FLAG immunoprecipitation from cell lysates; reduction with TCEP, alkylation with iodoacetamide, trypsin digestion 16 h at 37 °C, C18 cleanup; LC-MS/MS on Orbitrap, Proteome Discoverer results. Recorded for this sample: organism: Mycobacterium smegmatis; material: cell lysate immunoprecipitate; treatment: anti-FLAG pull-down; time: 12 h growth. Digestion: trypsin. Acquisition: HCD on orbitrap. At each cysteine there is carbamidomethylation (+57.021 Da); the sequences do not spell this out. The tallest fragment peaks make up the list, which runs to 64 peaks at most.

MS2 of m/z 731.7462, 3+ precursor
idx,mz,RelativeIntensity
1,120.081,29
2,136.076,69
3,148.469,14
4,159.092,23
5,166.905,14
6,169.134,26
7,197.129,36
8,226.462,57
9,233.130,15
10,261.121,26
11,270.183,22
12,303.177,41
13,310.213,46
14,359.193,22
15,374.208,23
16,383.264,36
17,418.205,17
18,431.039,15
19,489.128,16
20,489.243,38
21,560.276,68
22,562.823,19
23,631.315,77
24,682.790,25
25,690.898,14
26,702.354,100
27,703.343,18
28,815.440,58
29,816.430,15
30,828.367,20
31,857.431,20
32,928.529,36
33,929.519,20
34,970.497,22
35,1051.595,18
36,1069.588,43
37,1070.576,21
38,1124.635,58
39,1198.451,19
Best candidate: LSSALLAADAGVPVLLAAAADAGR
P(correct): 0.90
Next best: none close
Modified residues: none
Calculated mass: 2192.2165 Da
Observed mass: 2192.217 Da
Fragment ions: {"303.18": "y3", "418.21": "y4", "489.24": "y5", "560.28": "y6", "631.32": "y7", "702.35": "y8", "815.44": "y9", "928.53": "y10", "1124.64": "y12", "562.82": "y12^2+", "359.19": "b4", "1069.59": "b12", "169.13": "internal VP-28", "197.13": "internal VP", "310.21": "internal PVL"}